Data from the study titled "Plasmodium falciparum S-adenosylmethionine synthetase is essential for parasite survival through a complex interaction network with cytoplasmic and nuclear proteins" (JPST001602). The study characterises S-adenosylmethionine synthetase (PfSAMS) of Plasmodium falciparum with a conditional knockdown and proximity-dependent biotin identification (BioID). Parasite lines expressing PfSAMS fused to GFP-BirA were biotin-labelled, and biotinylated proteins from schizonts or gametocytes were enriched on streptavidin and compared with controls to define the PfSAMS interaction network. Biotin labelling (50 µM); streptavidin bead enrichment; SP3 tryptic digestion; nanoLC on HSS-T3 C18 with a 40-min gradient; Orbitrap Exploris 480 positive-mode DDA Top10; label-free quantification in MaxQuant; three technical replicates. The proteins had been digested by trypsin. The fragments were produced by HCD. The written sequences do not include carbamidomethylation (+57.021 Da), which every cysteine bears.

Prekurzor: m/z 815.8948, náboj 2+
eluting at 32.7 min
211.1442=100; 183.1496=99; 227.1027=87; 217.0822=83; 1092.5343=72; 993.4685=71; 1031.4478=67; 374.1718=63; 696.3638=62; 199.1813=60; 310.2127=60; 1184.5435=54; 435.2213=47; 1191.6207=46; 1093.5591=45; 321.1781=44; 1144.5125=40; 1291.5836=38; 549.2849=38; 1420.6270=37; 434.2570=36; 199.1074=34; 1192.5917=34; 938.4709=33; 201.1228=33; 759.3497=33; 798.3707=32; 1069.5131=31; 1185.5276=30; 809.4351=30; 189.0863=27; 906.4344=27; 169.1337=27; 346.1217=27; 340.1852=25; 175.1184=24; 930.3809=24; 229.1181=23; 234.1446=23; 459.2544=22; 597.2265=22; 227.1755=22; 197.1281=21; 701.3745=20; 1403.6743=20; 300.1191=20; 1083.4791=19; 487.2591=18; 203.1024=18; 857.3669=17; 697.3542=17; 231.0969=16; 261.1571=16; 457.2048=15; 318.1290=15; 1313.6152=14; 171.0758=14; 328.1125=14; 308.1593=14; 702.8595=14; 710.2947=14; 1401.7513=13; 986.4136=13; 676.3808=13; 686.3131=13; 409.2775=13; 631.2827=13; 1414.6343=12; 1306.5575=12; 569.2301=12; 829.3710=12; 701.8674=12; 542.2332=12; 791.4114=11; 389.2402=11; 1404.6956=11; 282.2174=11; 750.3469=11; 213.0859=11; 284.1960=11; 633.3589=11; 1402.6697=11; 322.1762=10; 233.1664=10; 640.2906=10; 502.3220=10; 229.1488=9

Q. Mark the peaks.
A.
a2: 183.1496
b2: 211.1442
b3-H2O: 322.1762
TDE-H2O internal: 328.1125
b3: 340.1852
TDE internal: 346.1217
PEF internal: 374.1718
y4: 435.2213
a4: 459.2544
b4: 487.2591
y6: 686.3131
b6: 701.3745
y13-H2O^2+: 750.3469
y13^2+: 759.3497
y8: 930.3809
y9: 1031.4478
y10: 1144.5125
y11: 1291.5836
y12: 1420.6270

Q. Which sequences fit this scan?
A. IPEFLTDENHPVGY
Certainty: 99%

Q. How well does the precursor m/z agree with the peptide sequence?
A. Theoretical m/z 815.8910; mass error +4.6 ppm.

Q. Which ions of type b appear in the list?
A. b2, b3, b4 and b6.

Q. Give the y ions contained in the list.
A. y4, y6, y8, y9, y10, y11, y12 and y13.